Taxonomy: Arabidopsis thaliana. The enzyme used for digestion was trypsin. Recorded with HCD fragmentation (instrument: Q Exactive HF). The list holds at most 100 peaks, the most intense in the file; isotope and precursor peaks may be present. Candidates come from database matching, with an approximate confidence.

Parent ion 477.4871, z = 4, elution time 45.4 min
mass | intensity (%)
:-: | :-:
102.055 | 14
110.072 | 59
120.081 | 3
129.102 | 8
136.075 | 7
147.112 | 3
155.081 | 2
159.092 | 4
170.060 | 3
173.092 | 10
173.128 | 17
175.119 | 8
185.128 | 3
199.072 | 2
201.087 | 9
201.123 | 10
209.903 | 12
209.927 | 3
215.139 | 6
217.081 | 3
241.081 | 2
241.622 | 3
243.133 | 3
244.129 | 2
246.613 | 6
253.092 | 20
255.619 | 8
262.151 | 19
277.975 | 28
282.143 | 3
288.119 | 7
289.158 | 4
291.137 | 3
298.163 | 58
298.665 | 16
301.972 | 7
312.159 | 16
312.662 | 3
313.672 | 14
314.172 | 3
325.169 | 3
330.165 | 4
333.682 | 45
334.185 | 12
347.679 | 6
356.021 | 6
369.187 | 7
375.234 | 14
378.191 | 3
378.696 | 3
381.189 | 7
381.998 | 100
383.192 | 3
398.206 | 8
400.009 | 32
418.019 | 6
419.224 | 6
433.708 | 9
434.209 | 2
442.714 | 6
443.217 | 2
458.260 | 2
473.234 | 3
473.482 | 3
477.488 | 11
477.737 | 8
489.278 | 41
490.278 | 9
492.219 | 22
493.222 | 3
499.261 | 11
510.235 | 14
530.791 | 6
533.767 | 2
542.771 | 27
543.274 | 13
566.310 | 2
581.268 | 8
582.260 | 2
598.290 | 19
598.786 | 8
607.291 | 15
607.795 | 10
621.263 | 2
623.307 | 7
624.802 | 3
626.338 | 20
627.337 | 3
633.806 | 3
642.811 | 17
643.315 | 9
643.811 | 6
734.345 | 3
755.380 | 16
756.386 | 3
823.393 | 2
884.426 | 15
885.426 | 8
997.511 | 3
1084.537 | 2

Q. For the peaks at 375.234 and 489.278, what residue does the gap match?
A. Measured gap 114.044 versus residue mass 114.043: a match to asparagine (N).

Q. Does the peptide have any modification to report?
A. No, none to report.

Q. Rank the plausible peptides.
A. HDKEIAESLEEHNISR
Confidence: very high, 99%

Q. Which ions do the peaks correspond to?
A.
m/z 175.119: y1
m/z 262.151: y2
m/z 375.234: y3
m/z 489.278: y4
m/z 626.338: y5
m/z 313.672: y5^2
m/z 755.380: y6
m/z 378.191: y6^2
m/z 884.426: y7
m/z 442.714: y7^2
m/z 997.511: y8
m/z 499.261: y8^2
m/z 1084.537: y9
m/z 542.771: y9^2
m/z 607.291: y10^2
m/z 642.811: y11^2
m/z 253.092: b2
m/z 381.189: b3
m/z 510.235: b4
m/z 255.619: b4^2
m/z 623.307: b5
m/z 312.159: b5^2
m/z 347.679: b6^2
m/z 823.393: b7
m/z 369.187: y6-H2O^2
m/z 433.708: y7-H2O^2
m/z 533.767: y9-H2O^2
m/z 598.290: y10-H2O^2
m/z 633.806: y11-H2O^2
m/z 492.219: b4-H2O
m/z 246.613: b4-H2O^2
m/z 473.234: prec-NH3^4
m/z 477.488: prec^4
m/z 173.092: internal-AE-CO
m/z 173.128: internal-SL-CO
m/z 185.128: internal-IA
m/z 199.072: internal-ES-H2O
m/z 201.087: internal-AE
m/z 201.123: internal-SL
m/z 215.139: internal-EI-CO
m/z 217.081: internal-ES
m/z 243.133: internal-EI
m/z 244.129: internal-DK
m/z 288.119: internal-AES
m/z 314.172: internal-EIA
m/z 330.165: internal-ESL
m/z 102.055: imm. E
m/z 110.072: imm. H
m/z 312.662: b5^2 isotope
m/z 378.696: y6^2 isotope
m/z 434.209: y7-H2O^2 isotope
m/z 443.217: y7^2 isotope
m/z 473.482: prec-NH3^4 isotope
m/z 477.737: prec^4 isotope
m/z 490.278: y4 isotope
m/z 493.222: b4-H2O isotope
m/z 543.274: y9^2 isotope
m/z 598.786: y10-H2O^2 isotope
m/z 607.795: y10^2 isotope
m/z 627.337: y5 isotope
m/z 643.315: y11^2 isotope
m/z 643.811: y11^2 2nd isotope
m/z 756.386: y6 isotope
m/z 885.426: y7 isotope

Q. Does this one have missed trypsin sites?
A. missed=1; after K3.

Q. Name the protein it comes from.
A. ABC transporter C family member 2 (ABCC2, Q42093), residues 1564 to 1579; it is shared, with other genes numbering 4.

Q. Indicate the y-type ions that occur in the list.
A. y1, y2, y3, y4, y5, y6, y7, y8, y9, y10 and y11.

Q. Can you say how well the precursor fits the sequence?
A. The m/z calculates to 477.4868, so the error is +0.6 ppm.